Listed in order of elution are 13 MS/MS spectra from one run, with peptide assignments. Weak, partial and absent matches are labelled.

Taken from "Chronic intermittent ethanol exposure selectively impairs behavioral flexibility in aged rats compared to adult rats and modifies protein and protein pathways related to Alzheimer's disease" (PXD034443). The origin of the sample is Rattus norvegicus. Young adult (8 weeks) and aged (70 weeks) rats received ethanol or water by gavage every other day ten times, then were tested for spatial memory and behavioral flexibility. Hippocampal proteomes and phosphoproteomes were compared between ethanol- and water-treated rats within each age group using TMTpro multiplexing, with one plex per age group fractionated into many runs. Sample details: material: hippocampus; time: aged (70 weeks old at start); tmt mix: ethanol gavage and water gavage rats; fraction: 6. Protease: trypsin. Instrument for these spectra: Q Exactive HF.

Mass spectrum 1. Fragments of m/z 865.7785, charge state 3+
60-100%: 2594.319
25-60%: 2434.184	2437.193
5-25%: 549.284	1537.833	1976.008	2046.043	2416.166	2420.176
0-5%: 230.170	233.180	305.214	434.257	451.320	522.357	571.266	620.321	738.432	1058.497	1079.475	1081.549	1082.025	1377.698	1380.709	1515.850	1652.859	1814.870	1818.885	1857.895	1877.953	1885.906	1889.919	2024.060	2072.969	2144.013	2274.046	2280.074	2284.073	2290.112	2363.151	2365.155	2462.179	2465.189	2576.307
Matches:
* (+304.21)-EDAPPEDK(+304.21)ESESEAK(+304.21) with a sodium ion in place of a proton (+21.982 Da); the site is not settled [40%]
Precursor neutral mass: 2594.314 Da
Annotated peaks:
| m/z | ion |
|---|---|
| 305.21 | cleaved tag |
| 434.26 | b1 |
| 451.32 | y1 |
| 522.36 | y2 |
| 549.28 | b2 |
| 620.32 | b3 |
| 738.43 | y4 |
| 1058.50 | b7 |
| 1081.55 | y14++ |
| 1537.83 | y8 |
| 1652.86 | y9 |
| 1857.90 | b11 |
| 1976.01 | y12 |

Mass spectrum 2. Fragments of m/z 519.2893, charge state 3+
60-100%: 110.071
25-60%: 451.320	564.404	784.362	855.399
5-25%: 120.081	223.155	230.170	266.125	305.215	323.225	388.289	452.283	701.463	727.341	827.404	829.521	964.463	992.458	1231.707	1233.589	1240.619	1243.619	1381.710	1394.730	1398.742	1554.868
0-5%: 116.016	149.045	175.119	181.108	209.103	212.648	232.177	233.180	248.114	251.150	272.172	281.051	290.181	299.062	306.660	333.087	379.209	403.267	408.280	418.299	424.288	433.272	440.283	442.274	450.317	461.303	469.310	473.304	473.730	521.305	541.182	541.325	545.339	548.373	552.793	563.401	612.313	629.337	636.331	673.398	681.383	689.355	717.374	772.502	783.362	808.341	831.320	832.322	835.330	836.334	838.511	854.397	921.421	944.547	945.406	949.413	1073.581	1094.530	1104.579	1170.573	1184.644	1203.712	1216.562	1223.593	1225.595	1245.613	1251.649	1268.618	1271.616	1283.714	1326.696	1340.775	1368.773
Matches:
* (+304.21)-FC(+57.02)DGAHIK(+304.21) [99%]
Bonds covered: 7 of 7
Precursor neutral mass: 1554.846 Da
Annotated peaks:
| m/z | ion |
|---|---|
| 110.07 | imm(H) |
| 120.08 | imm(F) |
| 181.11 | AH-CO internal |
| 209.10 | AH internal |
| 223.16 | HI-CO internal |
| 251.15 | HI internal |
| 266.13 | GAH internal |
| 305.22 | cleaved tag |
| 333.09 | C(+57.02)DG internal |
| 379.21 | GAHI internal |
| 424.29 | a1 |
| 451.32 | y1 |
| 452.28 | b1 |
| 552.79 | y7++ |
| 564.40 | y2 |
| 612.31 | b2 |
| 701.46 | y3 |
| 727.34 | b3 |
| 772.50 | y4 |
| 784.36 | b4 |
| 827.40 | a5 |
| 829.52 | y5 |
| 855.40 | b5 |
| 944.55 | y6 |
| 964.46 | a6 |
| 992.46 | b6 |
| 1104.58 | y7 |

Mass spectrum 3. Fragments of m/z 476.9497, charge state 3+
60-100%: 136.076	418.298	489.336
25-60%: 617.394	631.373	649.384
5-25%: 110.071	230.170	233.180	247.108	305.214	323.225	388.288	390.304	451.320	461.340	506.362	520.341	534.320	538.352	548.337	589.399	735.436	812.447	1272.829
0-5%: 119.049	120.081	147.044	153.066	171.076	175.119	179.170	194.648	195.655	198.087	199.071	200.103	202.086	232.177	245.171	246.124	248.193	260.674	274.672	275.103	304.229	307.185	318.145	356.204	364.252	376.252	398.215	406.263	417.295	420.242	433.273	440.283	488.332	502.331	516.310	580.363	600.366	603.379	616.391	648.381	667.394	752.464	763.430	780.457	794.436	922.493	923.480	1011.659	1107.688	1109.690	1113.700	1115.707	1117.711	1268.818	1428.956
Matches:
* (+304.21)-LAQYES(-18.01)K(+304.21) [70%]
* (+304.21)-LAQYE(-18.01)SK(+304.21) [15%]
Localization is not certain.
Precursor neutral mass: 1427.827 Da
Annotated peaks (top candidate):
| m/z | ion |
|---|---|
| 136.08 | imm(Y) |
| 171.08 | ES(-18.01)-CO internal |
| 199.07 | ES(-18.01) internal |
| 200.10 | AQ internal |
| 260.67 | y2++ |
| 305.21 | cleaved tag |
| 390.30 | a1 |
| 398.22 | y4-NH3++ |
| 418.30 | b1 |
| 451.32 | y1 |
| 461.34 | a2 |
| 489.34 | b2 |
| 502.33 | y2-H2O |
| 520.34 | y2 |
| 589.40 | a3 |
| 600.37 | b3-NH3 |
| 617.39 | b3 |
| 631.37 | y3-H2O |
| 649.38 | y3 |
| 752.46 | a4 |
| 763.43 | b4-NH3 |
| 780.46 | b4 |
| 794.44 | y4-H2O |
| 812.45 | y4 |
| 922.49 | y5-H2O |
| 923.48 | y5-NH3 |

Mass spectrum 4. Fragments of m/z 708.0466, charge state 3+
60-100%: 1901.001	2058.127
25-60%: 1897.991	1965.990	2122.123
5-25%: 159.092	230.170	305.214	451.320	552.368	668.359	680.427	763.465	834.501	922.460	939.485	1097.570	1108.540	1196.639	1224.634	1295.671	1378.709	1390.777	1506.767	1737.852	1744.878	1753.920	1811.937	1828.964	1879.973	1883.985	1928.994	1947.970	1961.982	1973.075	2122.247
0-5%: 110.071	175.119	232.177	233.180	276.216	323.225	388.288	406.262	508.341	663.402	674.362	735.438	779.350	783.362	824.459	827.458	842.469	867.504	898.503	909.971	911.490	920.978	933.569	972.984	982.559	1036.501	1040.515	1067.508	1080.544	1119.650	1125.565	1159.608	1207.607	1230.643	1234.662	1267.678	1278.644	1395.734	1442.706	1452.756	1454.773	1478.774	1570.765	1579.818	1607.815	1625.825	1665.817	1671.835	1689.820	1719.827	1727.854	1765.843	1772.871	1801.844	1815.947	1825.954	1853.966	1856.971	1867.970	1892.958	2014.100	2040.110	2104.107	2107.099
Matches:
* (+304.21)-TFDRDWVAM(+15.99)QTK(+304.21) [90%]
Bonds covered: 10 of 11
Precursor neutral mass: 2121.118 Da
Annotated peaks:
| m/z | ion |
|---|---|
| 159.09 | imm(W) |
| 305.21 | cleaved tag |
| 406.26 | b1 |
| 451.32 | y1 |
| 552.37 | y2 |
| 663.40 | y3-NH3 |
| 668.36 | b3 |
| 680.43 | y3 |
| 763.47 | y4-CH4SO |
| 824.46 | b4 |
| 827.46 | y4 |
| 834.50 | y5-CH4SO |
| 898.50 | y5 |
| 911.49 | a5 |
| 922.46 | b5-NH3 |
| 933.57 | y6-CH4SO |
| 939.49 | b5 |
| 1097.57 | a6 |
| 1108.54 | b6-NH3 |
| 1119.65 | y7-CH4SO |
| 1125.57 | b6 |
| 1196.64 | a7 |
| 1207.61 | b7-NH3 |
| 1224.63 | b7 |
| 1267.68 | a8 |
| 1278.64 | b8-NH3 |
| 1295.67 | b8 |
| 1378.71 | b9-CH4SO |
| 1390.78 | y9-CH4SO |
| 1442.71 | b9 |
| 1454.77 | y9 |
| 1506.77 | b10-CH4SO |
| 1570.77 | b10 |
| 1607.82 | b11-CH4SO |
| 2122.12 | parent |

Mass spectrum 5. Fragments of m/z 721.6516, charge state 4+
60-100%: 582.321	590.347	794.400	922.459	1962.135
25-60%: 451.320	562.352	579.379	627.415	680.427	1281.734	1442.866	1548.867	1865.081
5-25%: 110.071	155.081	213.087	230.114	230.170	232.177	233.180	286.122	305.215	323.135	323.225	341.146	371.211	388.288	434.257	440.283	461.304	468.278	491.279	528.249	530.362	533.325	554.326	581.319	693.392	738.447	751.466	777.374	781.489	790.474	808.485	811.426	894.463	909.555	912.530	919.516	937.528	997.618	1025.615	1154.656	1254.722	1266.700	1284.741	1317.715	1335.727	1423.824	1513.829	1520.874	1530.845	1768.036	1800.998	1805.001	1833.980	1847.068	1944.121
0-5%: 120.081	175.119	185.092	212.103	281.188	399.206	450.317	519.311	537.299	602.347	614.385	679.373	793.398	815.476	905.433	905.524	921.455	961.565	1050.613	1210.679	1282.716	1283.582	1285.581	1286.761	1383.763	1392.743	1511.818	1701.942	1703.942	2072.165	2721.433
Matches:
* (+304.21)-YNPDQPPK(+304.21)PGMIEGATQK(+304.21) [99%]
Bonds covered: 15 of 17
Precursor neutral mass: 2882.577 Da
Annotated peaks:
| m/z | ion |
|---|---|
| 155.08 | PG internal |
| 185.09 | PD-CO internal |
| 212.10 | NP internal |
| 213.09 | PD internal |
| 230.11 | TQ internal |
| 286.12 | PGM internal |
| 305.22 | cleaved tag |
| 341.15 | PDQ internal |
| 399.21 | PGMI internal |
| 440.28 | a1 |
| 451.32 | y1 |
| 468.28 | b1 |
| 528.25 | PGMIE internal |
| 530.36 | PK(+304.21) internal |
| 554.33 | a2 |
| 562.35 | y2-NH3 |
| 579.38 | y2 |
| 582.32 | b2 |
| 627.42 | PPK(+304.21) internal |
| 679.37 | b3 |
| 680.43 | y3 |
| 751.47 | y4 |
| 777.37 | b4-NH3 |
| 781.49 | PPK(+304.21)PG internal |
| 790.47 | y5-H2O |
| 794.40 | b4 |
| 808.49 | y5 |
| 815.48 | PK(+304.21)PGM internal |
| 894.46 | a5 |
| 905.43 | b5-NH3 |
| 912.53 | PPK(+304.21)PGM internal |
| 919.52 | y6-H2O |
| 922.46 | b5 |
| 937.53 | y6 |
| 1050.61 | y7 |
| 1317.72 | y10-H2O |
| 1335.73 | y10 |
| 1520.87 | a8 |
| 1530.85 | b8-H2O |
| 1548.87 | b8 |
| 1768.04 | y11 |
| 1833.98 | b11 |
| 1847.07 | y12-H2O |
| 1865.08 | y12 |
| 1944.12 | y13-H2O |
| 1962.14 | y13 |
| 2072.17 | y14-H2O |

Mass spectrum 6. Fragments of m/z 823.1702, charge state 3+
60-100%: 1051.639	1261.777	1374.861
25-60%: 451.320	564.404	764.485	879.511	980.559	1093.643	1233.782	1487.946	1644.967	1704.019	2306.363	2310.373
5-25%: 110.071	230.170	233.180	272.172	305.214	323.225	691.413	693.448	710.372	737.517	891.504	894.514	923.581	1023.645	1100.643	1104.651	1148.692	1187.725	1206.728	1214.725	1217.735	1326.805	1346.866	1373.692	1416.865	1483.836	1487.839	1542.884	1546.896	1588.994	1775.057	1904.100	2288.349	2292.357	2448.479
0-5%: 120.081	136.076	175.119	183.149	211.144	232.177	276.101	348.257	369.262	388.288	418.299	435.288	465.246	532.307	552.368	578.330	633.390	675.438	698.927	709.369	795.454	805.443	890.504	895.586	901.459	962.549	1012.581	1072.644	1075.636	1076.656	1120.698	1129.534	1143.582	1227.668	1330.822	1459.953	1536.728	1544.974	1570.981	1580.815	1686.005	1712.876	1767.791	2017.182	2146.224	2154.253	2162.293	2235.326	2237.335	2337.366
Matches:
* (+304.21)-K(+304.21)GEQPLLLTN(+0.98)AELK(+304.21) [99%]
Bonds covered: 12 of 13
Precursor neutral mass: 2466.489 Da
Annotated peaks:
| m/z | ion |
|---|---|
| 183.15 | PL-CO internal |
| 211.14 | PL internal |
| 305.21 | cleaved tag |
| 369.26 | b1++ |
| 451.32 | y1 |
| 564.40 | y2 |
| 675.44 | y3-H2O |
| 693.45 | y3 |
| 737.52 | b1 |
| 764.49 | y4 |
| 879.51 | y5 |
| 895.59 | a3 |
| 923.58 | b3 |
| 962.55 | y6-H2O |
| 980.56 | y6 |
| 1023.65 | a4 |
| 1051.64 | b4 |
| 1075.64 | y7-H2O |
| 1093.64 | y7 |
| 1120.70 | a5 |
| 1148.69 | b5 |
| 1206.73 | y8 |
| 1233.78 | a6 |
| 1261.78 | b6 |
| 1346.87 | a7 |
| 1374.86 | b7 |
| 1416.87 | y10 |
| 1459.95 | a8 |
| 1487.95 | b8 |
| 1570.98 | b9-H2O |
| 1588.99 | b9 |
| 1686.01 | b10-H2O |
| 1704.02 | b10 |
| 1775.06 | b11 |
| 1904.10 | b12 |
| 2017.18 | b13 |

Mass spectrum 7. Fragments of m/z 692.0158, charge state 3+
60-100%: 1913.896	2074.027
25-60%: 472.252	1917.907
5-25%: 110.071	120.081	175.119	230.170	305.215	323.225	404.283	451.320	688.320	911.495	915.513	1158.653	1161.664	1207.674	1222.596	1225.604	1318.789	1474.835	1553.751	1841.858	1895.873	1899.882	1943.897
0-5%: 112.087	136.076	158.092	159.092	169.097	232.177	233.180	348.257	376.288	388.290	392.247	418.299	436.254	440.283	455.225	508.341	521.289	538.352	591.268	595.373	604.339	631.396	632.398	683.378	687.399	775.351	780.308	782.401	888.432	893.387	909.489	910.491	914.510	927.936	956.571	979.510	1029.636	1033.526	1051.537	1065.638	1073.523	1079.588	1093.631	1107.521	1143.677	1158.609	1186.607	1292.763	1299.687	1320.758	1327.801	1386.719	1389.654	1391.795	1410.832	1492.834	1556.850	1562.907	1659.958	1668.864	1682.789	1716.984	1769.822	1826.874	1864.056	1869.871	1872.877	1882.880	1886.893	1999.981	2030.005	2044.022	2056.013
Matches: unassigned
Precursor neutral mass: 2073.026 Da

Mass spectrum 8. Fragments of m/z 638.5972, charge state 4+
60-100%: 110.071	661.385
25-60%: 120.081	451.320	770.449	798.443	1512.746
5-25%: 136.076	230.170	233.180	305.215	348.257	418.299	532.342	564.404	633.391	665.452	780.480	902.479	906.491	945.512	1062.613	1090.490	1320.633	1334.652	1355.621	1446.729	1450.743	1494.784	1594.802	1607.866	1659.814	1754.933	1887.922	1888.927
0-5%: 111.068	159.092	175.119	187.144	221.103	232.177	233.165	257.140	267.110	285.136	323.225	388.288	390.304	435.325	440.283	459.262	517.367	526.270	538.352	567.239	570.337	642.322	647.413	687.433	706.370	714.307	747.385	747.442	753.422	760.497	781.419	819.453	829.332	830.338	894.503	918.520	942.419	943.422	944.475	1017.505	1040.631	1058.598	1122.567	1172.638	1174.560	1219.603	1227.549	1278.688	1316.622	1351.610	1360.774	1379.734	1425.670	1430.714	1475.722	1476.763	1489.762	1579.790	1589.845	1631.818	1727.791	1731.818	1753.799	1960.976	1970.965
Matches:
* (+304.21)-LNEHFLNTTDFLDTIK(+304.21) with a sodium ion in place of a proton (+21.982 Da); the site is not settled [90%]
Precursor neutral mass: 2550.360 Da
Annotated peaks:
| m/z | ion |
|---|---|
| 110.07 | imm(H) |
| 120.08 | imm(F) |
| 257.14 | HF-CO internal |
| 267.11 | EH internal |
| 285.14 | HF internal |
| 305.22 | cleaved tag |
| 390.30 | a1 |
| 418.30 | b1 |
| 451.32 | y1 |
| 532.34 | b2 |
| 564.40 | y2 |
| 633.39 | a3 |
| 661.39 | b3 |
| 665.45 | y3 |
| 770.45 | a4 |
| 781.42 | b4-NH3 |
| 798.44 | b4 |
| 945.51 | b5 |
| 1058.60 | b6 |
| 1062.61 | y6 |
| 1172.64 | b7 |
| 1278.69 | y8 |
| 1379.73 | y9 |
| 1476.76 | y10-NH3 |
| 1489.76 | b10 |
| 1589.85 | y11-NH3 |

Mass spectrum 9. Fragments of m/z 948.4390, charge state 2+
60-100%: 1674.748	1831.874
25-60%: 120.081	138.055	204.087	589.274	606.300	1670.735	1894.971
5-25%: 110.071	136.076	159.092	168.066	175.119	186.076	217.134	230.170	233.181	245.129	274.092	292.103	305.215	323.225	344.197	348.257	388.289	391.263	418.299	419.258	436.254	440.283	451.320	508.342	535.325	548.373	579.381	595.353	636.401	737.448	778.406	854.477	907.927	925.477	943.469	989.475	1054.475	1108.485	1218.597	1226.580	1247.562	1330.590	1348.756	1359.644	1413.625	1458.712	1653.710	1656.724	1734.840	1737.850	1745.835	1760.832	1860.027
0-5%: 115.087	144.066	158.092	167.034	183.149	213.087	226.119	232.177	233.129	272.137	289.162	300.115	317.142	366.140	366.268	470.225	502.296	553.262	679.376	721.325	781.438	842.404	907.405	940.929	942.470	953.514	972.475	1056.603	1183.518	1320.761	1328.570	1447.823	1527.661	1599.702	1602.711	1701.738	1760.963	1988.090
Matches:
* (+304.21)-NM(+15.99)FEFWDW(+31.99)VGGR [75%]
Precursor neutral mass: 1894.863 Da
Annotated peaks:
| m/z | ion |
|---|---|
| 120.08 | imm(F) |
| 158.09 | y1-NH3 |
| 159.09 | imm(W) |
| 175.12 | y1 |
| 272.14 | y3-NH3 |
| 289.16 | y3 |
| 305.22 | cleaved tag |
| 391.26 | a1 |
| 419.26 | b1 |
| 502.30 | b2-CH4SO |
| 589.27 | y5-NH3 |
| 606.30 | y5 |
| 721.33 | y6 |
| 778.41 | b4-CH4SO |
| 842.40 | b4 |
| 907.41 | y7 |
| 925.48 | b5-CH4SO |
| 989.48 | b5 |
| 1054.48 | y8 |
| 1183.52 | y9 |
| 1226.58 | b7-CH4SO |
| 1330.59 | y10 |
| 1413.63 | y11-CH4SO |

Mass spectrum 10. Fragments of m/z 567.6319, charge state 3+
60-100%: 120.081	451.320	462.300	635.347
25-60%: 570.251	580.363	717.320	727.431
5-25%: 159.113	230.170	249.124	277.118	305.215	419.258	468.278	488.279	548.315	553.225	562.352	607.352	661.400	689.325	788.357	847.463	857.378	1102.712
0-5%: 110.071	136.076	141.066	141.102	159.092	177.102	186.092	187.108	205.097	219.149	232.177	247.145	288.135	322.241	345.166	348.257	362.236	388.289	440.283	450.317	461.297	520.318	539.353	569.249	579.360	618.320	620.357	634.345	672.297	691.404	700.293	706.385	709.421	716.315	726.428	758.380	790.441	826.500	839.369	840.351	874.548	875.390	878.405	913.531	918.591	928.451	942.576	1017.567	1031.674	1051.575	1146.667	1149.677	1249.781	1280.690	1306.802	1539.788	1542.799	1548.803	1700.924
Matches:
* (+304.21)-NC(+47.98)FASVFEK(+304.21) [90%]
Bonds covered: 8 of 8
Precursor neutral mass: 1699.874 Da
Annotated peaks:
| m/z | ion |
|---|---|
| 120.08 | imm(F) |
| 159.11 | SV-CO internal |
| 187.11 | SV internal |
| 219.15 | VF-CO internal |
| 247.15 | VF internal |
| 249.12 | FE-CO internal |
| 277.12 | FE internal |
| 305.22 | cleaved tag |
| 419.26 | b1 |
| 451.32 | y1 |
| 553.23 | b2-NH3 |
| 562.35 | y2-H2O |
| 570.25 | b2 |
| 580.36 | y2 |
| 689.33 | a3 |
| 700.29 | b3-NH3 |
| 709.42 | y3-H2O |
| 717.32 | b3 |
| 727.43 | y3 |
| 788.36 | b4 |
| 826.50 | y4 |
| 857.38 | b5-H2O |
| 875.39 | b5 |
| 913.53 | y5 |

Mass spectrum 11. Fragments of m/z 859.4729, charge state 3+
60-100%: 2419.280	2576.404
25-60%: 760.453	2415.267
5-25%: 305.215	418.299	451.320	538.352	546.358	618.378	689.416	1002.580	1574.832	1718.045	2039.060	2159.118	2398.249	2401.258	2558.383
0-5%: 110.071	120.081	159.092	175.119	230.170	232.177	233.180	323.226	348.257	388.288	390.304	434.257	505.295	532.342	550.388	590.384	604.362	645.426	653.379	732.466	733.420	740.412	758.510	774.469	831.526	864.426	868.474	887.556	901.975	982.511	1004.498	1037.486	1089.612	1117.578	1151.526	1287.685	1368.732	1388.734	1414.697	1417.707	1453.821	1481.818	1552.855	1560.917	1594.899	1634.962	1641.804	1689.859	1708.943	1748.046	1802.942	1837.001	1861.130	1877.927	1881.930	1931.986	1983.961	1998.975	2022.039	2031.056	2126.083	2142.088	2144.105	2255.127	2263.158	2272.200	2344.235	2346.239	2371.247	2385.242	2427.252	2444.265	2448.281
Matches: unassigned
Precursor neutral mass: 2575.397 Da

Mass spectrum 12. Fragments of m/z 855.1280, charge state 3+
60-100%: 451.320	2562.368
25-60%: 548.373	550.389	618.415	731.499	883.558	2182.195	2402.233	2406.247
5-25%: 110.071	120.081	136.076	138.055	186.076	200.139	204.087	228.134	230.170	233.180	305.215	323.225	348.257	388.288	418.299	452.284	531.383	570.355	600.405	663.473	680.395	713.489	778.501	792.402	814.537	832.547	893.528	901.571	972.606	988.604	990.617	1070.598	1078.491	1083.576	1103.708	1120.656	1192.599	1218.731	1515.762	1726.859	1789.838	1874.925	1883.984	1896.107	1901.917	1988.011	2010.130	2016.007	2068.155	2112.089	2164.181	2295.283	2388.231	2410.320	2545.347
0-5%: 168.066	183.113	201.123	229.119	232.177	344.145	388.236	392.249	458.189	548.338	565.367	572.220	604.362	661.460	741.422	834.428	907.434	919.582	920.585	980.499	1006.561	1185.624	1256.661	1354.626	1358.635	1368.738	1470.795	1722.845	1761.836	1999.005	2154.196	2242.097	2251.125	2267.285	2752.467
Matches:
* (+304.21)-FLDGNELTLADC(+57.02)NLLPK(+304.21) with a sodium ion in place of a proton (+21.982 Da); the site is not settled [90%]
Precursor neutral mass: 2562.362 Da
Annotated peaks:
| m/z | ion |
|---|---|
| 120.08 | imm(F) |
| 305.22 | cleaved tag |
| 451.32 | y1 |
| 452.28 | b1 |
| 548.37 | y2 |
| 565.37 | b2 |
| 661.46 | y3 |
| 680.40 | b3 |
| 834.43 | b5-NH3 |
| 980.50 | b6 |
| 1185.62 | y7 |
| 1256.66 | y8 |
| 1470.80 | y10 |
| 1515.76 | b11 |
| 1761.84 | a13 |
| 1789.84 | b13 |
| 1883.98 | y14 |
| 1988.01 | a15 |
| 1999.01 | y15 |
| 2016.01 | b15 |
| 2112.09 | y16 |

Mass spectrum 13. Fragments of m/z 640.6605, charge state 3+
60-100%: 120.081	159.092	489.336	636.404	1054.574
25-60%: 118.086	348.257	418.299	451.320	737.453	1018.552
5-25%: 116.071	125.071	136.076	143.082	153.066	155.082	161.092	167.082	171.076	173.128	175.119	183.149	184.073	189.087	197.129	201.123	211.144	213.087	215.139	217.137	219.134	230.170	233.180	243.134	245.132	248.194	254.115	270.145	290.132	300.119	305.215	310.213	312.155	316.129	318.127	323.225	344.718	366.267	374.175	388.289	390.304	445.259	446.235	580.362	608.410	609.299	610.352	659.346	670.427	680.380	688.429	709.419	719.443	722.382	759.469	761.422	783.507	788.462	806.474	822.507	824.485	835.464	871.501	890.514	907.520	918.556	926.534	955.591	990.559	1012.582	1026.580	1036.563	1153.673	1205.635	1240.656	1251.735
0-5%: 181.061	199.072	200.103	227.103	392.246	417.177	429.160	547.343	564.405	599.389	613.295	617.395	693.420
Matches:
* (+304.21)-LAFTSTEWMLESTV selected as M+1 [90%]
Bonds covered: 9 of 13
Precursor neutral mass: 1918.960 Da (M+1 peak)
Annotated peaks:
| m/z | ion |
|---|---|
| 118.09 | y1 |
| 120.08 | imm(F) |
| 159.09 | imm(W) |
| 161.09 | TS-CO internal |
| 171.08 | TS-H2O internal |
| 189.09 | TS internal |
| 201.12 | y2-H2O |
| 215.14 | LE-CO internal |
| 217.14 | ML-CO internal |
| 219.13 | y2 |
| 243.13 | LE internal |
| 245.13 | ML internal |
| 290.13 | WM-CO internal |
| 305.22 | cleaved tag |
| 316.13 | EW internal |
| 318.13 | WM internal |
| 374.18 | MLE internal |
| 390.30 | a1 |
| 417.18 | TEW internal |
| 418.30 | b1 |
| 489.34 | b2 |
| 608.41 | a3 |
| 636.40 | b3 |
| 719.44 | b4-H2O |
| 737.45 | b4 |
| 806.47 | b5-H2O |
| 824.49 | b5 |
| 907.52 | b6-H2O |
| 1026.58 | a7 |
| 1036.56 | b7-H2O |
| 1054.57 | b7 |
| 1240.66 | b8 |